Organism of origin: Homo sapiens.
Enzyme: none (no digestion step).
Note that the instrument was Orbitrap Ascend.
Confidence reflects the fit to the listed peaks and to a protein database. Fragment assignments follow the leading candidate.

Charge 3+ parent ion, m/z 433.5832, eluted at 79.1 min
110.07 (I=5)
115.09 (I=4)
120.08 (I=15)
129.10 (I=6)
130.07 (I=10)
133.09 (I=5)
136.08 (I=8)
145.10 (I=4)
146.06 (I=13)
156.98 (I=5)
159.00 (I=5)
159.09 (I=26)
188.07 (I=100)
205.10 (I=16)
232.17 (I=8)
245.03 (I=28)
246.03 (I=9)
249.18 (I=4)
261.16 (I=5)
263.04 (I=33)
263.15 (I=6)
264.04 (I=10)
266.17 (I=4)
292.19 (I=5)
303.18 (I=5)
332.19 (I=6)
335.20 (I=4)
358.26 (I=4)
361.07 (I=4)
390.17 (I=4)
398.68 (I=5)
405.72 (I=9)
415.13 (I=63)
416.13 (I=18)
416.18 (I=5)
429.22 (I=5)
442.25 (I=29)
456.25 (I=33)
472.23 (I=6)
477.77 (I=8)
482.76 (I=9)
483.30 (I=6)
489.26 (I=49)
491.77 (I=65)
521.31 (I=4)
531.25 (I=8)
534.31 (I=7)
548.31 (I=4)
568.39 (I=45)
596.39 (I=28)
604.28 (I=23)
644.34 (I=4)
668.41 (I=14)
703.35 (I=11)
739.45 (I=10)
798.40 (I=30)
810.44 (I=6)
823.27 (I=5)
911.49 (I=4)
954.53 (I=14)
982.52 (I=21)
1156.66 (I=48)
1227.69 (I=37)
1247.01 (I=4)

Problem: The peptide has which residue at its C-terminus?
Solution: W, that is, tryptophan.

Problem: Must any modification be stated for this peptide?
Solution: Negative.

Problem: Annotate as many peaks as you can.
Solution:
  205.10 y1
  489.26 y3
  604.28 y4
  703.35 y5
  1156.66 y9
  1227.69 y10
  483.30 b5
  596.39 b6
  472.23 y3-NH3
  115.09 a2
  568.39 a6
  456.25 int(LVDQ)
  159.09 immonium W

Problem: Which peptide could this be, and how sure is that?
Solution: AALRALVDQRW
Probability: 99%
Competing matches: nothing close

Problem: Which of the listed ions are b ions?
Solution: b5 and b6.